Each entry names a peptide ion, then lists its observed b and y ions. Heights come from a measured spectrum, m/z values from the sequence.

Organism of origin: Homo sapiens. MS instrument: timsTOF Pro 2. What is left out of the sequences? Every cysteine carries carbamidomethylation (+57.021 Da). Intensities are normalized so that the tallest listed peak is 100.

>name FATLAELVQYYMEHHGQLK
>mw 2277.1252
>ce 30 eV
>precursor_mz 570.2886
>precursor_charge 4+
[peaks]
717.335	100 [y11++]
719.395	94 [y6+]
979.478	84 [y8+]
1142.541	77 [y9+]
653.306	71 [y10++]
746.408	64 [b7+]
848.437	63 [y7+]
887.933	63 [y14++]
633.324	58 [b6+]
582.336	55 [y5+]
823.411	45 [y13++]
445.277	35 [y4+]
571.774	9 [y9++]

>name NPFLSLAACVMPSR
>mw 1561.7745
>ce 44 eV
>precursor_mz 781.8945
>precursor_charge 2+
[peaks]
891.418	100 [y8+]
1204.618	90 [y11+]
1091.534	67 [y10+]
1004.502	66 [y9+]
820.380	64 [y7+]
749.343	62 [y6+]
359.171	59 [b3+]
814.446	51 [b8+]
589.313	48 [y5+]
472.255	48 [b4+]
490.244	44 [y4+]
559.287	34 [b5+]
743.409	33 [b7+]
1204.585	32 [b11+]
1351.686	29 [y12+]
1073.545	27 [b10+]
359.204	23 [y3+]
672.372	17 [b6+]

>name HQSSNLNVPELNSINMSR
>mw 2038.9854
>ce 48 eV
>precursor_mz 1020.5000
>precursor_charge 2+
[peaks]
781.359	100 [b7+]
1160.573	96 [y10+]
821.393	95 [y7+]
554.232	90 [b5+]
934.477	85 [y8+]
667.316	81 [b6+]
266.125	63 [b2+]
507.234	62 [y4+]
1219.607	54 [b11+]
880.427	51 [b8+]
1333.650	23 [b12+]
1259.641	10 [y11+]

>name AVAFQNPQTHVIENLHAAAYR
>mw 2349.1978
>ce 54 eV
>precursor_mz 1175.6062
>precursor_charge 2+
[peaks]
915.480	100 [y8+]
338.182	83 [y2+]
480.257	82 [y4+]
1157.606	77 [y10+]
409.219	74 [y3+]
631.320	58 [b6+]
688.353	57 [y6+]
1094.538	49 [b10+]
1044.522	46 [y9+]
1435.733	37 [b13+]
856.431	35 [b8+]
551.294	35 [y5+]
801.437	35 [y7+]
1393.734	34 [y12+]
1494.781	34 [y13+]
1193.606	32 [b11+]

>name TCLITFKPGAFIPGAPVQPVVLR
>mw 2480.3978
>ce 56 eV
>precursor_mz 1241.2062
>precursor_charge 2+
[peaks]
907.572	100 [y8+]
488.254	83 [b4+]
589.301	63 [b5+]
1392.836	57 [y13+]
583.393	55 [y5+]
1132.684	49 [y11+]
864.465	12 [b7+]

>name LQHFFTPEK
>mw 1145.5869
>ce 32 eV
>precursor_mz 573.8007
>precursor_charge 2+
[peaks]
774.393	100 [b6+]
373.208	90 [y3+]
871.446	64 [b7+]
379.209	63 [b3+]
526.277	49 [b4+]
905.452	48 [y7+]
621.324	44 [y5+]
673.346	38 [b5+]
1000.489	34 [b8+]
474.256	32 [y4+]
768.393	28 [y6+]

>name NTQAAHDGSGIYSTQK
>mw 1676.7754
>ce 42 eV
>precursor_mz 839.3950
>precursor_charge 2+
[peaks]
623.290	100 [b6+]
1263.596	53 [y12+]
463.251	47 [y4+]
1215.539	47 [b12+]
1192.559	46 [y11+]
626.314	45 [y5+]
739.398	44 [y6+]
939.391	44 [b10+]
415.194	41 [b4+]
376.219	39 [y3+]
882.370	39 [b9+]
1055.500	19 [y10+]
1052.476	13 [b11+]

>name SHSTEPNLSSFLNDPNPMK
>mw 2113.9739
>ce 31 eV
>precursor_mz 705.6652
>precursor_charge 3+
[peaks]
815.372	100 [y7+]
707.833	59 [b13++]
433.704	41 [b8++]
928.456	39 [y8+]
919.421	39 [b17++]
377.162	38 [b7++]
701.329	36 [y6+]
477.220	35 [b9++]
753.316	35 [b7+]
581.782	33 [y10++]
586.302	33 [y5+]
542.221	32 [b5+]
408.189	30 [y7++]
312.130	28 [b3+]
639.273	26 [b6+]
953.432	24 [b9+]
1162.556	24 [y10+]
375.206	21 [y3+]
489.249	20 [y4+]
866.400	19 [b8+]
1075.524	19 [y9+]
1040.464	19 [b10+]
1187.533	16 [b11+]
1249.588	13 [y11+]
538.266	11 [y9++]
813.873	7 [b15++]

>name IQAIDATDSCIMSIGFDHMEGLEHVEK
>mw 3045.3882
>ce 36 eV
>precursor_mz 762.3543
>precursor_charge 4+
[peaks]
754.409	100 [y6+]
713.383	91 [b7+]
764.348	91 [y13++]
820.891	80 [y14++]
864.406	68 [y15++]
828.410	61 [b8+]
1075.472	61 [b10+]
915.442	60 [b9+]
988.448	53 [b18++]
612.335	41 [b6+]
1167.514	35 [y20++]
1208.573	35 [y10+]
512.283	7 [y4+]

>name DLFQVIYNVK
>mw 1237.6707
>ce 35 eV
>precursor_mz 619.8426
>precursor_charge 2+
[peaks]
636.372	100 [y5+]
735.440	79 [y6+]
246.181	66 [y2+]
376.187	60 [b3+]
523.287	54 [y4+]
1010.567	53 [y8+]
603.314	44 [b5+]
879.461	38 [b7+]
863.499	28 [y7+]

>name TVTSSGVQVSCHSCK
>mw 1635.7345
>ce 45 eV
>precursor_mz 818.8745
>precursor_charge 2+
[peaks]
877.365	100 [y7+]
1161.514	85 [y10+]
632.325	70 [b7+]
302.171	69 [b3+]
691.265	44 [y5+]
531.234	42 [y4+]
1104.492	40 [y9+]
778.297	28 [y6+]
1005.424	28 [y8+]
1335.578	18 [y12+]

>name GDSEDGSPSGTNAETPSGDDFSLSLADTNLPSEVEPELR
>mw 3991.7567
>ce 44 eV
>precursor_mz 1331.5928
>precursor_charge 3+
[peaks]
1202.579	100 [y22++]
1294.622	92 [y24++]
1405.535	91 [b15+]
941.991	86 [y17++]
885.449	86 [y16++]
514.298	84 [y4+]
1345.146	80 [y25++]
648.211	76 [b7+]
643.341	73 [y5+]
417.246	70 [y3+]
742.409	58 [y6+]
745.263	47 [b8+]
1498.738	47 [y13+]
990.365	42 [b11+]
1055.537	22 [y9+]
1304.487	17 [b14+]